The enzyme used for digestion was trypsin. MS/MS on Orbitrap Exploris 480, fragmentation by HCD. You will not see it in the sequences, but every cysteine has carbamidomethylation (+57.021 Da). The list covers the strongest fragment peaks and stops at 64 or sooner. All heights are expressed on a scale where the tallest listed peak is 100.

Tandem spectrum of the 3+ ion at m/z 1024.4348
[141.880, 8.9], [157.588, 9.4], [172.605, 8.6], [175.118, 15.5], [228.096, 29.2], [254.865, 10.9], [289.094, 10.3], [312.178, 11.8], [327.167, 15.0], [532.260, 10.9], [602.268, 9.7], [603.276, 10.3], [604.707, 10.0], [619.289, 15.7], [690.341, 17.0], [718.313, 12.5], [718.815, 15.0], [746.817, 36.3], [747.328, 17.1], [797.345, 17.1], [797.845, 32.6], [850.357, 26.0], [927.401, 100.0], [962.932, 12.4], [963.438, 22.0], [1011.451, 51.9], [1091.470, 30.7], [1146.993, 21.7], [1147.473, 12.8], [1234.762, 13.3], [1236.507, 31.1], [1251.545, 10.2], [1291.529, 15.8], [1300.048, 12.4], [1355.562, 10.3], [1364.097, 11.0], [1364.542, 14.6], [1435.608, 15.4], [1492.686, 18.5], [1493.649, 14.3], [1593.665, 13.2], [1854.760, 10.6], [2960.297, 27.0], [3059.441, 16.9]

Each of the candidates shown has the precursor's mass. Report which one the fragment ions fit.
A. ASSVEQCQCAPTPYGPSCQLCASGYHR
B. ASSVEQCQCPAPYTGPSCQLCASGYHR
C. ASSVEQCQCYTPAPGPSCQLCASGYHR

The answer is B, ASSVEQCQCPAPYTGPSCQLCASGYHR. In terms of matched b and y ions, the counts are 15 for A, 19 for B and 14 for C.

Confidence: 0.99
Fragment ions: 927.40 y16++, 1011.45 y18++, 746.82 y13++, 797.85 y14++ isotope, 1091.47 y19++, 228.10 b3-H2O, 850.36 y7, 963.44 y8, 1146.99 y20-NH3++, 797.35 y14++, 690.34 y6, 619.29 y5, 175.12 y1, 1435.61 y12, 718.82 y12++ isotope, 327.17 b4-H2O, 1593.67 y14, 1147.47 b10, 718.31 y12++, 962.93 y17++, 312.18 y2, 532.26 y4, 603.28 int. PYTGPS, 289.09 int. QC, 1355.56 y23-NH3++, 1251.55 y10, 602.27 b6